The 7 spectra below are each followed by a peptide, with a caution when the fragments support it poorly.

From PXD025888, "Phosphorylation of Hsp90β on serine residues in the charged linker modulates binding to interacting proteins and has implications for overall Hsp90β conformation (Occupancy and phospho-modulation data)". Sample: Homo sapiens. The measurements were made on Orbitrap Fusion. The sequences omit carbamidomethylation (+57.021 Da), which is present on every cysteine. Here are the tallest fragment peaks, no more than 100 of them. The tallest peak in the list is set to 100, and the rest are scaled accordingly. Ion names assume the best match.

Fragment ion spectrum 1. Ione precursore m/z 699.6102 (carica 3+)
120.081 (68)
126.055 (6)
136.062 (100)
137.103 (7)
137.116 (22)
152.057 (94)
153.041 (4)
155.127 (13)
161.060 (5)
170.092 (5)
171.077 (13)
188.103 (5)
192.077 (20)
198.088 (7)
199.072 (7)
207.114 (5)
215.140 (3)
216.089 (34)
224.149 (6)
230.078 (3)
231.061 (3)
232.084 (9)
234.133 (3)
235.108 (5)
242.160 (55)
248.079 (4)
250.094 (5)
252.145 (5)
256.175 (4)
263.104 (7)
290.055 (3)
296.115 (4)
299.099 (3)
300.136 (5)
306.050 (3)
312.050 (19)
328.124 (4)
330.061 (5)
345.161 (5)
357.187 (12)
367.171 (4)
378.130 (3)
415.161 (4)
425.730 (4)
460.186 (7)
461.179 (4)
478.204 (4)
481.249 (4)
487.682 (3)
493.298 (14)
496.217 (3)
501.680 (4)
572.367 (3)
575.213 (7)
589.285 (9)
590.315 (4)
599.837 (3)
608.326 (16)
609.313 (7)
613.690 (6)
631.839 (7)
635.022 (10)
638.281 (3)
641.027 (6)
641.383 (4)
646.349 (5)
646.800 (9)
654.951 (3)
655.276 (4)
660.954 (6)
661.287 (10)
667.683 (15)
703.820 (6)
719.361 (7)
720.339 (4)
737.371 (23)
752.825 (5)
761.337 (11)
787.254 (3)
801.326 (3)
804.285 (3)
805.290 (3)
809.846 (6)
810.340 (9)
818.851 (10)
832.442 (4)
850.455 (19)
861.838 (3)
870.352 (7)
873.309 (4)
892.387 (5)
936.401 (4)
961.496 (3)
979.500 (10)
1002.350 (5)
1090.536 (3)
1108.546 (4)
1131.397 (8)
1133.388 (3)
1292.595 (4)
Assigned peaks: 155.127 y1, 242.160 y2, 357.187 y3, 493.298 y4, 608.326 y5, 737.371 y6, 850.455 y7, 425.730 y7(2+), 979.500 y8, 1108.546 y9, 638.281 y10(2+), 752.825 y12(2+), 810.340 y13(2+), 478.204 b4, 137.116 y1-H2O, 224.149 y2-H2O, 170.092 y3-H2O(2+), 590.315 y5-H2O, 719.361 y6-H2O, 720.339 y6-NH3, 832.442 y7-H2O, 961.496 y8-H2O, 481.249 y8-H2O(2+), 1090.536 y9-H2O, 589.285 y10-H3PO4(2+), 1292.595 y11-H3PO4, 646.800 y11-H3PO4(2+), 703.820 y12-H3PO4(2+), 761.337 y13-H3PO4(2+), 801.326 y13-H2O(2+), 818.851 y14-H3PO4(2+), 892.387 y15-H3PO4(2+), 198.088 b2-H2O, 199.072 b2-NH3, 345.161 b3-H2O, 460.186 b4-H2O, 461.179 b4-NH3, 575.213 b5-H2O, 804.285 b7-H2O, 861.838 b14-H2O(2+), 188.103 a2, 207.114 internal SF-CO, 230.078 internal DN, 231.061 internal DD, 235.108 internal SF, 252.145 internal DK(+8), 263.104 internal FD, 367.171 internal DK(+8)D, 378.130 internal FDD, 496.217 internal EDK(+8)D, 120.081 imm F, 805.290 b7-H2O isotope
Best candidate: QSFDDNDS(ph)EELEDK(+8)DSK(+8) [0.99]
Modified residues: phosphorylation on S8, a heavy SILAC label on K14 and a heavy SILAC label on K17
Bonds covered: 12 of 16
Taxon: Homo sapiens
Order not shown by the fragments: Q1-D4, N6-D7

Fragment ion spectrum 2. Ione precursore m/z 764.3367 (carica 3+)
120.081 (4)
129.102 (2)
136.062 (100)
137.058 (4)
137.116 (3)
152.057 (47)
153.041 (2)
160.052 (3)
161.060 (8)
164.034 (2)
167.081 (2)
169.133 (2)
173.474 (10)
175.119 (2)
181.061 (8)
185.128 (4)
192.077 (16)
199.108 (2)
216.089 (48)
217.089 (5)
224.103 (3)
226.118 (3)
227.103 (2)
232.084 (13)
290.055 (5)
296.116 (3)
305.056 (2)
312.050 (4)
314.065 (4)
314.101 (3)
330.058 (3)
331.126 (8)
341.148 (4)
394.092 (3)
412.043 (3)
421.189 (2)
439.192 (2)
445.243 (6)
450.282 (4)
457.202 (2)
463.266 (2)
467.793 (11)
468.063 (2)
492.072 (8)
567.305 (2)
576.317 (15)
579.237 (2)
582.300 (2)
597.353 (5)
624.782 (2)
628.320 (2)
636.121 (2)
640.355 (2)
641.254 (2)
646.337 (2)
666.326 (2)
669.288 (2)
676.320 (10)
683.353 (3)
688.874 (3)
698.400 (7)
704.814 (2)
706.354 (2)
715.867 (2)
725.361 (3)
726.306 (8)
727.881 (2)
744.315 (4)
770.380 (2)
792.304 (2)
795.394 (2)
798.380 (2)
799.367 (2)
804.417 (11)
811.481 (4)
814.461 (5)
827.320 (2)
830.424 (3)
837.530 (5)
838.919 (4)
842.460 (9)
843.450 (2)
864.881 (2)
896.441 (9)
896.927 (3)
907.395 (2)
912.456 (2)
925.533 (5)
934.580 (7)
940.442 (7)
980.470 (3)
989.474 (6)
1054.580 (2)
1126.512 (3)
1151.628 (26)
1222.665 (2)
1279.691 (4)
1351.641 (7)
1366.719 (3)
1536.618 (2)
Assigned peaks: 185.128 y1, 450.282 y3, 597.353 y4, 698.400 y5, 811.481 y6, 925.533 y7, 463.266 y7(2+), 1054.580 y8, 1151.628 y9, 576.317 y9(2+), 1222.665 y10, 1279.691 y11, 640.355 y11(2+), 1366.719 y12, 804.417 y15(2+), 331.126 b3, 567.305 y9-H2O(2+), 838.919 y16-H3PO4(2+), 896.441 y17-H3PO4(2+), 989.474 y19-H3PO4(2+), 314.101 b3-NH3, 827.320 b9-H3PO4, 940.442 b19-H3PO4(2+), 226.118 internal GAP, 341.148 internal PEN, 457.202 internal PGSSGA, 120.081 imm F
Best candidate: SQDADS(ph)PGSSGAPENLTFK(+8)ER(+10) [0.98]
Modified residues: phosphorylation on S6, a heavy SILAC label on K19 and a heavy SILAC label on R21
Bonds covered: 13 of 20
Taxon: Homo sapiens
Order not shown by the fragments: S1-D3, A4-S6, P7-S9, K19-E20

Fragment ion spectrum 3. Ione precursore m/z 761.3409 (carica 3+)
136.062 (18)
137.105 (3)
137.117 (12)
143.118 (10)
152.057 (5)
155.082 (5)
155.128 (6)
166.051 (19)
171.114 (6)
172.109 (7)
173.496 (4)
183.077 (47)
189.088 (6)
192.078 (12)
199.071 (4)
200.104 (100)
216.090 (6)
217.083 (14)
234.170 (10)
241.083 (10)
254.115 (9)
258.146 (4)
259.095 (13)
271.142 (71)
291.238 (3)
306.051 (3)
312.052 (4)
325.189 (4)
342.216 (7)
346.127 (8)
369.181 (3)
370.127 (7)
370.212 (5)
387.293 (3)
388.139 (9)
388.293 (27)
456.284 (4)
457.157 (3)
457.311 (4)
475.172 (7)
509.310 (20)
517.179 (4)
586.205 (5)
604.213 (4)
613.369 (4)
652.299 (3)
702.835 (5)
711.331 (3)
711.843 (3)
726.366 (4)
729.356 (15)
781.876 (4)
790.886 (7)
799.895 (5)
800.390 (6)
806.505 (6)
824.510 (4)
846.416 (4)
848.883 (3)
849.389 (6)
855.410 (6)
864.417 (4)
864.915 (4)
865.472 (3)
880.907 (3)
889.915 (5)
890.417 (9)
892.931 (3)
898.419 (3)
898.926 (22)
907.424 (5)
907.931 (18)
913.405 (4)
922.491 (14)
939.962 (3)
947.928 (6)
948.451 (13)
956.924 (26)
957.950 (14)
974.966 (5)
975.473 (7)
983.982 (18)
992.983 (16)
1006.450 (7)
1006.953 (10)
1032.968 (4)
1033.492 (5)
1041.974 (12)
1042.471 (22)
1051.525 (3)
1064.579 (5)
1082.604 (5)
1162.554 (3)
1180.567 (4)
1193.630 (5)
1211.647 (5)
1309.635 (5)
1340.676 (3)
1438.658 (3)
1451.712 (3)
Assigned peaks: 155.128 y1, 291.238 y2, 388.293 y3, 729.356 y6, 865.472 y7, 922.491 y8, 1051.525 y9, 1180.567 y10, 1309.635 y11, 1438.658 y12, 848.883 y14(2+), 913.405 y15(2+), 956.924 y16(2+), 1006.450 y17(2+), 1041.974 y18(2+), 200.104 b2, 271.142 b3, 370.212 b4, 137.117 y1-H2O, 457.311 y4-H3PO4, 824.510 y8-H3PO4, 1082.604 y10-H3PO4, 1162.554 y10-H2O, 1211.647 y11-H3PO4, 1340.676 y12-H3PO4, 799.895 y14-H3PO4(2+), 864.417 y15-H3PO4(2+), 907.931 y16-H3PO4(2+), 947.928 y16-H2O(2+), 992.983 y18-H3PO4(2+), 1032.968 y18-H2O(2+), 183.077 b2-NH3, 254.115 b3-NH3, 172.109 a2, 342.216 a4, 143.118 internal AV-CO, 171.114 internal AV, 189.088 internal SE-CO, 199.071 internal SE-H2O, 217.083 internal SE, 234.170 internal PK(+8), 241.083 internal EE-H2O, 258.146 internal AVS, 259.095 internal EE, 346.127 internal SEE, 370.127 internal EEE-H2O, 388.139 internal EEE, 475.172 internal SEEE, 517.179 internal EEEE, 800.390 y14-H3PO4(2+) isotope, 864.915 y15-H3PO4(2+) isotope, 1006.953 y17(2+) isotope, 1042.471 y18(2+) isotope
Best candidate: AQAVSEEEEEEEGK(+8)SSS(ph)PK(+8)K(+8) [0.85]; alternatively AQAVSEEEEEEEGK(+8)S(ph)SSPK(+8)K(+8) [0.05]; alternatively AQAVSEEEEEEEGK(+8)SS(ph)SPK(+8)K(+8) [0.05]
Same sequence; the site is what is uncertain.
Modified residues: a heavy SILAC label on K14, phosphorylation on S17, a heavy SILAC label on K19 and a heavy SILAC label on K20
Bonds covered: 15 of 19
Taxon: Homo sapiens
Order not shown by the fragments: A1-Q2, S15-S17

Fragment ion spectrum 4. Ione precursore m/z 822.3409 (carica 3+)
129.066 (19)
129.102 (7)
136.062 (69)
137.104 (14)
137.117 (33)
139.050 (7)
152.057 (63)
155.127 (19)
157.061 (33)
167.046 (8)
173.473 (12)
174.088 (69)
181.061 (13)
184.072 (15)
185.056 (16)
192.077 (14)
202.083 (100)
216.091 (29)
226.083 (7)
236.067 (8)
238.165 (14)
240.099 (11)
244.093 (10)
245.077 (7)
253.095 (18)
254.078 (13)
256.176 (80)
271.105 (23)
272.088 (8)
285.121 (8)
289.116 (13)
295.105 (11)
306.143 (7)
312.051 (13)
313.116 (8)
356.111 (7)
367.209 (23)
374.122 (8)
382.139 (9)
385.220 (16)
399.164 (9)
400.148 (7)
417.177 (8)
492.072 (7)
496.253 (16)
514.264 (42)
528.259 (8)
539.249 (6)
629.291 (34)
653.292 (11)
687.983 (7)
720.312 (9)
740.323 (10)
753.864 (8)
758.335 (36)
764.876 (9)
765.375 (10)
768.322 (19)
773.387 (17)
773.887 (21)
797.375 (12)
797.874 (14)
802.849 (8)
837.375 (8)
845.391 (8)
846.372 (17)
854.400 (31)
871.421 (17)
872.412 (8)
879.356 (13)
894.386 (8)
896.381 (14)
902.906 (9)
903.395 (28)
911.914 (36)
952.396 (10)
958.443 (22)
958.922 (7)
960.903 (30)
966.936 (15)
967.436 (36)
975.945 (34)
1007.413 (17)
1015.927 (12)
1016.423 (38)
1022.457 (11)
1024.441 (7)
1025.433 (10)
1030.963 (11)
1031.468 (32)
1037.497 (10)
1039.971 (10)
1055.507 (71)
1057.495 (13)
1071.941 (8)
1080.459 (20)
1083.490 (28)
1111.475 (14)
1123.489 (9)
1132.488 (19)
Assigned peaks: 155.127 y1, 256.176 y2, 385.220 y3, 514.264 y4, 629.291 y5, 758.335 y6, 871.421 y7, 958.443 y8, 1055.507 y9, 528.259 y9(2+), 802.849 y13(2+), 846.372 y14(2+), 903.395 y15(2+), 960.903 y16(2+), 1132.488 y19(2+), 202.083 b2, 289.116 b3, 417.177 b4, 137.117 y1-H2O, 238.165 y2-H2O, 367.209 y3-H2O, 496.253 y4-H2O, 306.143 y5-H2O(2+), 740.323 y6-H2O, 854.400 y7-NH3, 1037.497 y9-H2O, 753.864 y13-H3PO4(2+), 797.375 y14-H3PO4(2+), 894.386 y15-H2O(2+), 911.914 y16-H3PO4(2+), 952.396 y16-NH3(2+), 975.945 y17-H3PO4(2+), 1015.927 y17-H2O(2+), 1016.423 y17-NH3(2+), 1039.971 y18-H3PO4(2+), 1080.459 y18-NH3(2+), 1083.490 y19-H3PO4(2+), 184.072 b2-H2O, 185.056 b2-NH3, 271.105 b3-H2O, 272.088 b3-NH3, 399.164 b4-H2O, 400.148 b4-NH3, 174.088 a2, 244.093 internal QD, 245.077 internal ED, 356.111 internal EDE-H2O, 374.122 internal EDE, 797.874 y14-H3PO4(2+) isotope, 872.412 y7 isotope
Best candidate: NSSQQDNSSR(+10)ES(ph)PSLEDEETK(+8) [0.80]; alternatively NSSQQDNSS(ph)R(+10)ESPSLEDEETK(+8) [0.15]
Same sequence; the site is what is uncertain.
Taxon: Homo sapiens

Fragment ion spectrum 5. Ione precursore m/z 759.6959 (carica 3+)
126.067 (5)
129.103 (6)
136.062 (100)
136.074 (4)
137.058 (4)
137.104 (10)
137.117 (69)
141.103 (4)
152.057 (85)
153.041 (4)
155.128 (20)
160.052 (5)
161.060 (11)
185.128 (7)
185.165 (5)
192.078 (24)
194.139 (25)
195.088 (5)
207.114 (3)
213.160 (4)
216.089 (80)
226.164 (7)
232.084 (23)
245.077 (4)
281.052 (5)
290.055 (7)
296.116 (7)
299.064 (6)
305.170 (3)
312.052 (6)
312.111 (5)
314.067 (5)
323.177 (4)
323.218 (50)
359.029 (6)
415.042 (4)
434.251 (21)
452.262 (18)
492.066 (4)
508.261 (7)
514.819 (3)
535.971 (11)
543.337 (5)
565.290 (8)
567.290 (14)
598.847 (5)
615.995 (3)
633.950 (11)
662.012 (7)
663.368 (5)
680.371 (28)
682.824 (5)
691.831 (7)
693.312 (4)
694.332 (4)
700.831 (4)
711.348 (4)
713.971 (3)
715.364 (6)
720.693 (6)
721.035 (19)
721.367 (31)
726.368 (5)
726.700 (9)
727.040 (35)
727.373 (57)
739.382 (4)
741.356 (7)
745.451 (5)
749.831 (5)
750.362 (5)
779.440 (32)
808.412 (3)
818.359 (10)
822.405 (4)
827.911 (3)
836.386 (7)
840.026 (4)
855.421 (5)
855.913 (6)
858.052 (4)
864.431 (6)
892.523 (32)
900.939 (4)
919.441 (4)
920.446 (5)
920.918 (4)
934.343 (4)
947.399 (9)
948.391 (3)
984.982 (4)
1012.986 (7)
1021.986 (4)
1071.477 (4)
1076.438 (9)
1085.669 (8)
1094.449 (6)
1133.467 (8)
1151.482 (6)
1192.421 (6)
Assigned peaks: 155.128 y1, 226.164 y2, 323.218 y3, 452.262 y4, 567.290 y5, 680.371 y6, 779.440 y7, 892.523 y8, 514.819 y9(2+), 1085.669 y10, 543.337 y10(2+), 194.139 b2, 508.261 b5, 565.290 b6, 934.343 b9, 1192.421 b11, 749.831 b14(2+), 855.913 b16(2+), 137.117 y1-H2O, 434.251 y4-H2O, 598.847 y11-H2O(2+), 721.367 y13-NH3(2+), 900.939 y17-H3PO4(2+), 1021.986 y20-H3PO4(2+), 836.386 b9-H3PO4, 1094.449 b11-H3PO4, 1151.482 b12-H3PO4, 700.831 b14-H3PO4(2+), 750.362 b15-H3PO4(2+), 864.431 b17-H3PO4(2+), 1012.986 b20-H3PO4(2+), 727.040 prec-H3PO4(3+), 305.170 internal EGK(+8)-H2O, 323.177 internal EGK(+8), 727.373 prec-H3PO4(3+) isotope
Best candidate: K(+8)GNAEGS(ph)SDEEGK(+8)LVIDEPAK(+8) [0.50]; alternatively K(+8)GNAEGSS(ph)DEEGK(+8)LVIDEPAK(+8) [0.45]
Same sequence; the site is what is uncertain.
Taxon: Homo sapiens

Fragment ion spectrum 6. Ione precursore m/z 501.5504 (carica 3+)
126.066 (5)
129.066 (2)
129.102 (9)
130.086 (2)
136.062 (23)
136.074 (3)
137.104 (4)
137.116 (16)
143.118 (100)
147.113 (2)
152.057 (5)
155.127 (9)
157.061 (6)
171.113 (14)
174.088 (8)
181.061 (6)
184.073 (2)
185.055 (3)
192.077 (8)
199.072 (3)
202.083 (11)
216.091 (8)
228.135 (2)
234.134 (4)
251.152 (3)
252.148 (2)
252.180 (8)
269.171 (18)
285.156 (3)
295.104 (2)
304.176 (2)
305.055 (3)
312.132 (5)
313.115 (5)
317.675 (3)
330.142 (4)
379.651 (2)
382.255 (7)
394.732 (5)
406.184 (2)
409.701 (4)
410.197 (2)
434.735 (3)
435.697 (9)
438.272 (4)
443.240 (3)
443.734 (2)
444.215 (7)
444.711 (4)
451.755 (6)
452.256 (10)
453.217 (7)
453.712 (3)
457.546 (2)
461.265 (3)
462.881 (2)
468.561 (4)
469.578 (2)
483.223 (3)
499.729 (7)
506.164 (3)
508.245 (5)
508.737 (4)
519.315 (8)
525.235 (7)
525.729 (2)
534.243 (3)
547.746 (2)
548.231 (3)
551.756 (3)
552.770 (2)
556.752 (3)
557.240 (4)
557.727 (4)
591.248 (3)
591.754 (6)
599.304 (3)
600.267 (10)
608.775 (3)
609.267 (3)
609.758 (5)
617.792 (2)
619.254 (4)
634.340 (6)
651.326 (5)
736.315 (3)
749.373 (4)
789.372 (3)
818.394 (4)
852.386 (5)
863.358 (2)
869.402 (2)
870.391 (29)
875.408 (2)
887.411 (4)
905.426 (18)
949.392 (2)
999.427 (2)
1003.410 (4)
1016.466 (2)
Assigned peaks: 155.127 y1, 269.171 y2, 382.255 y3, 519.315 y4, 634.340 y5, 317.675 y5(2+), 749.373 y6, 1003.410 y8, 609.758 y10(2+), 171.113 b2, 285.156 b3, 137.116 y1-H2O, 252.148 y2-NH3, 818.394 y7-H3PO4, 409.701 y7-H3PO4(2+), 905.426 y8-H3PO4, 453.217 y8-H3PO4(2+), 557.727 y9-NH3(2+), 617.792 y11-H3PO4(2+), 483.223 b5-NH3, 143.118 a2, 312.132 internal NSQ-H2O, 330.142 internal NSQ, 410.197 y7-H3PO4(2+) isotope, 453.712 y8-H3PO4(2+) isotope
Best candidate: GLNSQSS(ph)DDHLNK(+8) [0.95]
Modified residues: phosphorylation on S7 and a heavy SILAC label on K13
Bonds covered: 9 of 12
Order not shown by the fragments: G1-L2, S4-Q5, S6-S7

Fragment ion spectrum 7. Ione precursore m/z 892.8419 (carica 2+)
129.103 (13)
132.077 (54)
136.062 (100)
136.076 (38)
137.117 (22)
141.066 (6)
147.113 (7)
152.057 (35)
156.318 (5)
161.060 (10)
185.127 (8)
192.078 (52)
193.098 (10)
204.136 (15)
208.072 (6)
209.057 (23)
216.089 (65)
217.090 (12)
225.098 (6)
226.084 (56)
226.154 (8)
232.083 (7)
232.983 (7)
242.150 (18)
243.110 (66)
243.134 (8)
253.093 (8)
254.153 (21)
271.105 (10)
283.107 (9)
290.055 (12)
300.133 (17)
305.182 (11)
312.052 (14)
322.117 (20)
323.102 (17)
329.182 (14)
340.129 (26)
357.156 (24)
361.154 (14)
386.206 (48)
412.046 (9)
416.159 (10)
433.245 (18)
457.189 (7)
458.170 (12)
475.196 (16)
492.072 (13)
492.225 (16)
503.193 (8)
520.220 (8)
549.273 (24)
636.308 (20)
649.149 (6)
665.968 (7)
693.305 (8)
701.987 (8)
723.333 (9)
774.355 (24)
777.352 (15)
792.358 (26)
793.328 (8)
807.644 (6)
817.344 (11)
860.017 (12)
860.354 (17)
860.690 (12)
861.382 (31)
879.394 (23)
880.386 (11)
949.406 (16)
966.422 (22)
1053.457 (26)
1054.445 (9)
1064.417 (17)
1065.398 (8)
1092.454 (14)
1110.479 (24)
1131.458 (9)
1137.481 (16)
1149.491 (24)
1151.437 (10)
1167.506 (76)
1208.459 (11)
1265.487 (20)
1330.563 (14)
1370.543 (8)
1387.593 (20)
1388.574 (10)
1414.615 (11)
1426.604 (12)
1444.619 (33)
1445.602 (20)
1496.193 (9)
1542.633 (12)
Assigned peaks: 185.127 y1, 242.150 y2, 329.182 y3, 386.206 y4, 549.273 y5, 636.308 y6, 723.333 y7, 1064.417 y10, 1151.437 y11, 1208.459 y12, 1265.487 y13, 243.110 b2, 300.133 b3, 357.156 b4, 520.220 b5, 792.358 y8-H3PO4, 879.394 y9-H3PO4, 966.422 y10-H3PO4, 1053.457 y11-H3PO4, 1110.479 y12-H3PO4, 1167.506 y13-H3PO4, 1330.563 y14-H3PO4, 1387.593 y15-H3PO4, 1444.619 y16-H3PO4, 225.098 b2-H2O, 226.084 b2-NH3, 283.107 b3-NH3, 340.129 b4-NH3, 503.193 b5-NH3, 1445.602 b16-H3PO4, 492.225 a5, 136.076 imm Y, 880.386 y9-H3PO4 isotope, 1054.445 y11-H3PO4 isotope, 1388.574 y15-H3PO4 isotope
Best candidate: NQGGYGGSSSS(ph)SSYGSGR(+10) [0.80]; alternatively NQGGYGGSSSSS(ph)SYGSGR(+10) [0.10]; alternatively NQGGYGGSSS(ph)SSSYGSGR(+10) [0.10]
Same sequence; the site is what is uncertain.